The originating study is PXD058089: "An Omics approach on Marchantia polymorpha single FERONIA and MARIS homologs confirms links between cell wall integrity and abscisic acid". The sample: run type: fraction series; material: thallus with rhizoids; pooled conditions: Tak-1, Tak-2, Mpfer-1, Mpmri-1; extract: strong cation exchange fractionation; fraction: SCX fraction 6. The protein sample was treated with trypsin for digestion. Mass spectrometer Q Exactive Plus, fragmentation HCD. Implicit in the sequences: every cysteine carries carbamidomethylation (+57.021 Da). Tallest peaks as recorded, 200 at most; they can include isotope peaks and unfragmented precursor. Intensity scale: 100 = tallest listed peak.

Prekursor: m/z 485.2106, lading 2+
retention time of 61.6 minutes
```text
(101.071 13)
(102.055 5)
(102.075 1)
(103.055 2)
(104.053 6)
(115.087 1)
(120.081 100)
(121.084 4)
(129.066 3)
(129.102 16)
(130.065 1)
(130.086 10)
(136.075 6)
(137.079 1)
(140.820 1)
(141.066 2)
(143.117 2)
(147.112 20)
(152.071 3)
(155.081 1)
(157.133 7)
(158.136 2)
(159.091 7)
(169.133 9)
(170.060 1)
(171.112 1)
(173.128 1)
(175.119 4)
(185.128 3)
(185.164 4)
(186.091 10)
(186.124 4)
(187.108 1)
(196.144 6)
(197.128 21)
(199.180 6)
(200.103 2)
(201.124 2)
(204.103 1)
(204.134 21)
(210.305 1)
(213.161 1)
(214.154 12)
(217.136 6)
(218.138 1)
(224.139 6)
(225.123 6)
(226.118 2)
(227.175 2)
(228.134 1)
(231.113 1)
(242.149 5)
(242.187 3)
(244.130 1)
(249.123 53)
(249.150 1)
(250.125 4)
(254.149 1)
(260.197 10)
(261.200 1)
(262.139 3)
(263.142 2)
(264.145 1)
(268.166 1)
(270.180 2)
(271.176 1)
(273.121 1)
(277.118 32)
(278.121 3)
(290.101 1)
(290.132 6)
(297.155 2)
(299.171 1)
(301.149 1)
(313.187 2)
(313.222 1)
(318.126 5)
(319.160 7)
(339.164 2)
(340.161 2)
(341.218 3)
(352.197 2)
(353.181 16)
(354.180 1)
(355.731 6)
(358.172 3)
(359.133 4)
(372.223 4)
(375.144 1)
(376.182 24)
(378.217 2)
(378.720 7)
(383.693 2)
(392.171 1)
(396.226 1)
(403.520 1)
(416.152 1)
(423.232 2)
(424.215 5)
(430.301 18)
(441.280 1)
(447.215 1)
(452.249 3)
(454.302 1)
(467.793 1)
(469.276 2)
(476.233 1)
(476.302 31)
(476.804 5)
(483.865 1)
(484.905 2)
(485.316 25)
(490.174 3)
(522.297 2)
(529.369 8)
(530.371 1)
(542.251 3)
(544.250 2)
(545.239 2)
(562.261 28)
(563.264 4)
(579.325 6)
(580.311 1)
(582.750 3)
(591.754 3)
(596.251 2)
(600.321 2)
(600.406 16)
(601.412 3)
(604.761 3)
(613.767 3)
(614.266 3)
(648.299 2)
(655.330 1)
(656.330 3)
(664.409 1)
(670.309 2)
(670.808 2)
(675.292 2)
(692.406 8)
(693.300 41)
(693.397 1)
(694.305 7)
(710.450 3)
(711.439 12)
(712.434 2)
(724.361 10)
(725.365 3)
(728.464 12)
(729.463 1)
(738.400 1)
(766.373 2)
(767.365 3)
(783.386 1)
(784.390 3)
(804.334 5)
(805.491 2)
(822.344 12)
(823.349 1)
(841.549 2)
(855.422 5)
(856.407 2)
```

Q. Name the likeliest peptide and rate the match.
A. FEMWGDGK (confidence 99%)

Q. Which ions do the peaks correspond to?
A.
Imm-E	102.06
Imm-M	104.05
Imm-F	120.08
Imm-F 13C	121.08
y1-H2O	129.10
y1-NH3	130.09
y1	147.11
Imm-W	159.09
y2-H2O	186.12
y2-NH3	187.11
y2	204.13
a2	249.12
a2 13C	250.13
y5-NH3++	273.12
b2	277.12
b2 13C	278.12
internal MW-CO	290.13
y3-H2O	301.15
internal MW	318.13
y3	319.16
y4-H2O	358.17
internal WGD	359.13
y4	376.18
internal MWGD	490.17
y5-H2O	544.25
y5-NH3	545.24
y5	562.26
y5 13C	563.26
y6-H2O	675.29
y6	693.30
y6 13C	694.31
y7-H2O	804.33
y7	822.34
y7 13C	823.35

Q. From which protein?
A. NAD-dependent epimerase/dehydratase domain-containing protein (AXG93_464s1100, A0A176WQI7), residues 235 to 242.